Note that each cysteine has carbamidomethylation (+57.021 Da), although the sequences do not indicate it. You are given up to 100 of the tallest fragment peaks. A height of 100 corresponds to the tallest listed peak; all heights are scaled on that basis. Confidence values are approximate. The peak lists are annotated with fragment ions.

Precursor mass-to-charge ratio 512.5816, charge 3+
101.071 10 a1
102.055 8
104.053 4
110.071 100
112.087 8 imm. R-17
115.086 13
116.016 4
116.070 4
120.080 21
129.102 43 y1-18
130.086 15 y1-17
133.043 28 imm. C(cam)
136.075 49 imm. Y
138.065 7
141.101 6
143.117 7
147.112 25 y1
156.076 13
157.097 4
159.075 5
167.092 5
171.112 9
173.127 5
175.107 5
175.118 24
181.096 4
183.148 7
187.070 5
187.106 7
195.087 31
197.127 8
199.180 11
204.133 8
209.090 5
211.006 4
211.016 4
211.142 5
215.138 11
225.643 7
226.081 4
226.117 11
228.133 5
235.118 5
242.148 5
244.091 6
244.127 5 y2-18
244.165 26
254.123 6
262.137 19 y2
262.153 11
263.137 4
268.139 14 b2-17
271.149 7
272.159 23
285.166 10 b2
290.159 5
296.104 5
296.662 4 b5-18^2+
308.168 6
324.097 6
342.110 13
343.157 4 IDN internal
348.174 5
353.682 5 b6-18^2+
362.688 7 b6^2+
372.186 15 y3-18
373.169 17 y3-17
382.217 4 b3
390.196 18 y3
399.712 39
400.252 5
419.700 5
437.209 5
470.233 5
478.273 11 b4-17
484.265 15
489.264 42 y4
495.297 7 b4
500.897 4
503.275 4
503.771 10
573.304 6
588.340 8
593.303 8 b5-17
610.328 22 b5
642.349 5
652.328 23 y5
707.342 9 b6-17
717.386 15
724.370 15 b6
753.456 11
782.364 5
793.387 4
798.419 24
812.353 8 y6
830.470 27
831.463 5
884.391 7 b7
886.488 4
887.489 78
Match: QRPIDNCYVQDK
Confidence in the match: 0.99
Lower-ranked matches: none found
Mods: only the fixed ones | Elemental formula: C64H102N20O22S | Explained intensity: 36% | Bonds covered: 10 of 11 | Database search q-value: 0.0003 | Neutral mass: 1534.723 Da | Residues whose order the peaks leave open: Q1-R2

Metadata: The origin of the sample is Actinia fragacea. Experimental condition: extract: SDT buffer protein extract, trypsin digest. Enzymatic digestion was performed using trypsin. Recorded on Q Exactive HF.